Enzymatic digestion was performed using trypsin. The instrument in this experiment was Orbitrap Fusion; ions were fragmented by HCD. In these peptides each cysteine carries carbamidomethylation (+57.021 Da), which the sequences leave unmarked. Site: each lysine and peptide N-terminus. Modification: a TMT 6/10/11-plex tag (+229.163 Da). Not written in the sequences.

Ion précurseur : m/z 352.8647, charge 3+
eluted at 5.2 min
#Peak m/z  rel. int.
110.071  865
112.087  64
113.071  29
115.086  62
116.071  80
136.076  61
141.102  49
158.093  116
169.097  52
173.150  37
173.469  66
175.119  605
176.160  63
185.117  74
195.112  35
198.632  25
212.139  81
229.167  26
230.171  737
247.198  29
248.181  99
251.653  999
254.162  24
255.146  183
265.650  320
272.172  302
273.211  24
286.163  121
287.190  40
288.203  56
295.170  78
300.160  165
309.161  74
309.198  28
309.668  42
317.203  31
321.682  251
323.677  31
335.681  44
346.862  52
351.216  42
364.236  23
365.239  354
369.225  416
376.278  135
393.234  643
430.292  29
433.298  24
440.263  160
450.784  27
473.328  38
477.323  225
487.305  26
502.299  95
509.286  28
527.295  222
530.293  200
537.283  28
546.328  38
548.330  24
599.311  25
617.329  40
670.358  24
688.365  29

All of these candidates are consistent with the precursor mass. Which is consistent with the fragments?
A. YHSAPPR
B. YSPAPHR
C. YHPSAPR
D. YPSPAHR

A, peptide YHSAPPR.

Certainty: 0.99
Labelled peaks:
H immonium 110.07
R-NH3 immonium 112.09
Y immonium 136.08
int. AP-CO 141.10
y1-NH3 158.09
int. AP 169.10
y1 175.12
y3^2 185.12
int. PP 195.11
cleaved tag 230.17
y2-H2O 254.16
y2-NH3 255.15
b2^2 265.65
y2 272.17
b3-H2O^2 300.16
y6-H2O^2 323.68
b4-H2O^2 335.68
precursor-H2O^3 346.86
y3-H2O 351.22
a1 365.24
y3 369.23
b1 393.23
y4 440.26
a2 502.30
y5-H2O 509.29
y5 527.30
b2 530.29
b3-H2O 599.31
b3 617.33
b4-H2O 670.36
b4 688.37